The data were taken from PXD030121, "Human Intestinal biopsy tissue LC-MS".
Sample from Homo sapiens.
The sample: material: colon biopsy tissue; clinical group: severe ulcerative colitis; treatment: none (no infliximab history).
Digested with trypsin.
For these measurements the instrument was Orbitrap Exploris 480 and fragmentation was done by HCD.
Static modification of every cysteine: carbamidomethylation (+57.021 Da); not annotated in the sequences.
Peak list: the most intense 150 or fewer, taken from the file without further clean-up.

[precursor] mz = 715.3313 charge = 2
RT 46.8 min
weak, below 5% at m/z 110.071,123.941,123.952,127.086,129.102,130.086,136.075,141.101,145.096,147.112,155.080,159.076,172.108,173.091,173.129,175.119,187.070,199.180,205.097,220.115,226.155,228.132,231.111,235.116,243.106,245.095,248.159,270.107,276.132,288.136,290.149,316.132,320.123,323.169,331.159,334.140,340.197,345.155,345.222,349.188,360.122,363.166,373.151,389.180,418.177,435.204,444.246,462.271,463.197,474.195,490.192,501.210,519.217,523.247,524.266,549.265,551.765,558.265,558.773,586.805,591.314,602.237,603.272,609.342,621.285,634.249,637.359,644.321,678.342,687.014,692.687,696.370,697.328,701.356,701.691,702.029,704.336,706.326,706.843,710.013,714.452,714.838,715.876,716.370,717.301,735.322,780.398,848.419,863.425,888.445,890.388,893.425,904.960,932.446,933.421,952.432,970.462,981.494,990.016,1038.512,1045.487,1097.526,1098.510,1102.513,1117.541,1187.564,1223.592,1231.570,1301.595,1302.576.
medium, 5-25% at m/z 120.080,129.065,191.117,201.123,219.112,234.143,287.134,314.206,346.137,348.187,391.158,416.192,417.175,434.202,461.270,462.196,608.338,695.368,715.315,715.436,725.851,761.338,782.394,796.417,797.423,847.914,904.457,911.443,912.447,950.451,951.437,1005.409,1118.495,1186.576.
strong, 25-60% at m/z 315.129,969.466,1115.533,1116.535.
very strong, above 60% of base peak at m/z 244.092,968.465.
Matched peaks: 147.112 y1 +K, 234.143 y2 +S, 348.187 y3 +N, 461.270 y4 +L, 608.338 y5 +F, 695.368 y6 +S, 796.417 y7 +T, 911.443 y8 +D, 968.465 y9 +G, 1115.533 y10 +F, 558.265 y10²⁺, 1186.576 y11 +A, 1301.595 y12 +D, 129.065 b2 +AG, 244.092 b3 +D, 315.129 b4 +A, 462.196 b5 +F, 519.217 b6 +G, 634.249 b7 +D, 129.102 y1-H2O, 130.086 y1-NH3, 331.159 y3-NH3, 444.246 y4-NH3, 591.314 y5-NH3, 678.342 y6-NH3, 893.425 y8-H2O, 950.451 y9-H2O, 951.437 y9-NH3, 1097.526 y10-H2O, 1098.510 y10-NH3, 549.265 y10-H2O²⁺, 501.210 b6-H2O, 287.134 a4, 434.202 a5, 706.326 precursor-H2O²⁺, 159.076 int. DA-CO, 187.070 int. DA, 191.117 int. AF-CO, 205.097 int. FG, 219.112 int. AF, 228.132 int. LN, 276.132 int. AFG, 320.123 int. FGD, 334.140 int. DAF, 391.158 int. GDAF, 120.080 immonium F, 220.115 int. AF 13C, 245.095 b3 13C, 288.136 a4 13C, 316.132 b4 13C, 349.188 y3 13C, 435.204 a5 13C, 462.271 y4 13C, 463.197 b5 13C, 609.342 y5 13C, 696.370 y6 13C, 797.423 y7 13C, 912.447 y8 13C, 952.432 y9-NH3 13C, 969.466 y9 13C, 970.462 y9 13C2, 1116.535 y10 13C, 1117.541 y10 13C2
Putative peptide: AGDAFGDTSFLNSK (very high, 99%)
PTMs: none
Theoretical neutral mass: 1428.6521 Da
Error: -2.8 ppm
Bonds covered: 12 of 13
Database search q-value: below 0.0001
Protein match: Cdc42 effector protein 4 (CDC42EP4, Q9H3Q1)
Position in protein: 43-56
Precursor neutral mass: 1428.648 Da